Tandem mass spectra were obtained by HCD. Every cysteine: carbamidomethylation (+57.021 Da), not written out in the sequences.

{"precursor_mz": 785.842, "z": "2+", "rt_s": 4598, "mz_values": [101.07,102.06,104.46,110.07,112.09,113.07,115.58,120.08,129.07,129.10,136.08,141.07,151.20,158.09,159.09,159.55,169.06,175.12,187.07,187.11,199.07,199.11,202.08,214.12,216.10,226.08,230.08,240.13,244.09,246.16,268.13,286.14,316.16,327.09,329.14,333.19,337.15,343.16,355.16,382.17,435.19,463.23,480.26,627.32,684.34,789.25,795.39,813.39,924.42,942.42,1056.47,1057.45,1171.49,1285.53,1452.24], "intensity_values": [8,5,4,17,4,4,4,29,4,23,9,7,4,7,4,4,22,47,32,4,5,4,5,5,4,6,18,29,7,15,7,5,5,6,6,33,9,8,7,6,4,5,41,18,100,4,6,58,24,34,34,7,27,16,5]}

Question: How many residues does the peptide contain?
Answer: The peptide has 14 residues.

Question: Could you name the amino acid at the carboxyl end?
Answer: R = arginine.

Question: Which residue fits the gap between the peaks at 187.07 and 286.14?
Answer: Gap: 99.07 | Match: valine (V) | Residue mass: 99.07

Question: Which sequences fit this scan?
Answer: Q[Deamidated]GVNDNEEGFFSAR
Confidence: 99%

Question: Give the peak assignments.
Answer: y6 684.34; y7 813.39; y1 175.12; y4 480.26; y9 1056.47; y8 942.42; y3 333.19; b2 187.07; Imm-F 120.08; y10 1171.49; y8-H2O 924.42; b2-H2O 169.06; int ND 230.08; y5 627.32; y11 1285.53; y2 246.16; b3-H2O 268.13; y1-NH3 158.09; int NE 244.09; int NE-H2O 226.08; b4-H2O 382.17; int VND 329.14; y4-NH3 463.23; a1 102.06; int VN 214.12; int ND-CO 202.08; y3-NH3 316.16; b3 286.14; int NE-CO 216.10; Imm-R-NH3 112.09